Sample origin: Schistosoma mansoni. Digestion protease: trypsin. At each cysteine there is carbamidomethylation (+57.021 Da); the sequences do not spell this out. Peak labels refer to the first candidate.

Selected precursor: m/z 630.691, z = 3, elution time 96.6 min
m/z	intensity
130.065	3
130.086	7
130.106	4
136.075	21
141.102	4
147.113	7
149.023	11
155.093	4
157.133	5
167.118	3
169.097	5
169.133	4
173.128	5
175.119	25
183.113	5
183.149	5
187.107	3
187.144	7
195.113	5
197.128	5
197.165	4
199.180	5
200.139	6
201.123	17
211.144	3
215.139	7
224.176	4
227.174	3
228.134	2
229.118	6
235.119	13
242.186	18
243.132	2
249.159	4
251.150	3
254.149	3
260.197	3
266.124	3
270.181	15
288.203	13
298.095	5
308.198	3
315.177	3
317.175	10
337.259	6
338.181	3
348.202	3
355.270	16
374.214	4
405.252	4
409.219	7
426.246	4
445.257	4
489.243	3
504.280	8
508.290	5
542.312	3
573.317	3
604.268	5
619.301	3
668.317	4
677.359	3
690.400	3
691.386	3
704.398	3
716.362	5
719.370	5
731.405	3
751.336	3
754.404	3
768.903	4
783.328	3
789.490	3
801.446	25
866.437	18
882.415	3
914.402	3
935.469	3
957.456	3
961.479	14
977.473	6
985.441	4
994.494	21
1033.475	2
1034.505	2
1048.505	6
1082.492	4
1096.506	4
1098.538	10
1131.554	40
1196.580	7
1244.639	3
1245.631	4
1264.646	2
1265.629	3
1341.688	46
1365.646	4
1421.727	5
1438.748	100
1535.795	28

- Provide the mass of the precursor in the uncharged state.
  Neutral mass = 3 × (m/z − 1.00728) = 1889.051 Da.

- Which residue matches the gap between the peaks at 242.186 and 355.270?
  The separation is 113.084, consistent with leucine or isoleucine (L/I) at residue mass 113.084.

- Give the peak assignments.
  {"y12": 1438.748, "y11": 1341.688, "y9": 1131.554, "y13": 1535.795, "y1": 175.119, "y8": 994.494, "y7": 866.437, "b2": 242.186, "internal-LD-CO": 201.123, "b3": 355.270, "y4": 504.280, "internal-TL": 215.139, "internal-TL-CO": 187.144, "y8-NH3": 977.473, "internal-LD": 229.118, "b3-H2O": 337.259, "internal-IP-CO": 183.149, "internal-TL-H2O": 197.128, "y6": 719.370, "internal-PP": 195.113, "y12-NH3": 1421.727, "b3-H2O++": 169.133, "internal-PPIH": 445.257, "b2-H2O": 224.176, "internal-IPPP": 405.252, "internal-PPPIH": 542.312, "internal-IP": 211.144, "internal-IPP": 308.198, "internal-HQ": 266.124, "internal-PPIHQ": 573.317, "internal-PP-CO": 167.118, "y10": 1244.639, "internal-IH": 251.150, "internal-PIH": 348.202}

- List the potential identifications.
  LKIPPPIHQFSQTLDR (very high, 99%)

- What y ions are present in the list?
  y1, y4, y6, y7, y8, y9, y10, y11, y12 and y13.

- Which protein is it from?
  60S ribosomal protein L7a (A0A3Q0KV34), residues 99 to 114.

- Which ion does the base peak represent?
  The ion y12 accounts for m/z 1438.748: the last 12 residues (PPIHQFSQTLDR), charge 1+.

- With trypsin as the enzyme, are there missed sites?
  Count: 1. Location: after K2.